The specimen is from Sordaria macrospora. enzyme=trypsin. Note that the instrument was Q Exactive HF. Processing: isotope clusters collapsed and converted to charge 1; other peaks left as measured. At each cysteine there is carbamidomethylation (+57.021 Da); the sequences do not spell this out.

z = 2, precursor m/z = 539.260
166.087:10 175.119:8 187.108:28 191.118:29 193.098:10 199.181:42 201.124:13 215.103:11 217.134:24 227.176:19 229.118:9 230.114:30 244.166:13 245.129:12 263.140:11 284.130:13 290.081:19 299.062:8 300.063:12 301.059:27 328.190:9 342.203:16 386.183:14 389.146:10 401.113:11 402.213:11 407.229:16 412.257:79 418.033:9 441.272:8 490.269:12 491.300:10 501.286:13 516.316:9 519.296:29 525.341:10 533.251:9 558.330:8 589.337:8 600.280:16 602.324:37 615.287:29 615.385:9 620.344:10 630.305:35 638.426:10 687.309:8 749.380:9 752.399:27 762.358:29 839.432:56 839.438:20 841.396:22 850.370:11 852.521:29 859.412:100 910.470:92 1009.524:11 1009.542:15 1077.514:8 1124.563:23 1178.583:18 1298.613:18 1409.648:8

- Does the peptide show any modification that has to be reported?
  No, none.

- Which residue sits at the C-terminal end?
  N, that is, asparagine.

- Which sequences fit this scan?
  AFPFTFHPN (confident)

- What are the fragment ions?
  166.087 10 ?
175.119 8 ?
187.108 28 ?
191.118 29 a2
193.098 10 ?
199.181 42 ?
201.124 13 ?
215.103 11 ?
217.134 24 ?
227.176 19 ?
229.118 9 ?
230.114 30 y2
244.166 13 ?
245.129 12 ?
263.140 11 ?
284.130 13 ?
290.081 19 ?
299.062 8 ?
300.063 12 ?
301.059 27 ?
328.190 9 ?
342.203 16 ?
386.183 14 ?
389.146 10 ?
401.113 11 ?
402.213 11 ?
407.229 16 ?
412.257 79 ?
418.033 9 ?
441.272 8 ?
490.269 12 ?
491.300 10 ?
501.286 13 ?
516.316 9 ?
519.296 29 ?
525.341 10 ?
533.251 9 ?
558.330 8 ?
589.337 8 ?
600.280 16 ?
602.324 37 ?
615.287 29 y5
615.385 9 ?
620.344 10 ?
630.305 35 ?
638.426 10 ?
687.309 8 ?
749.380 9 ?
752.399 27 ?
762.358 29 y6
839.432 56 ?
839.438 20 ?
841.396 22 y7-H2O
850.370 11 ?
852.521 29 ?
859.412 100 y7
910.470 92 ?
1009.524 11 ?
1009.542 15 ?
1077.514 8 parent
1124.563 23 ?
1178.583 18 ?
1298.613 18 ?
1409.648 8 ?

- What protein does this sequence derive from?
  N-acetyltransferase domain-containing protein (SMACR_12102, A0A8S9A360), residues 66 to 74.

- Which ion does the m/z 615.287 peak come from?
  Assignment for m/z 615.287: y5, i.e. the last 5 residues (TFHPN), charge 1+.

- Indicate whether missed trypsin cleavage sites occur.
  No missed cleavages.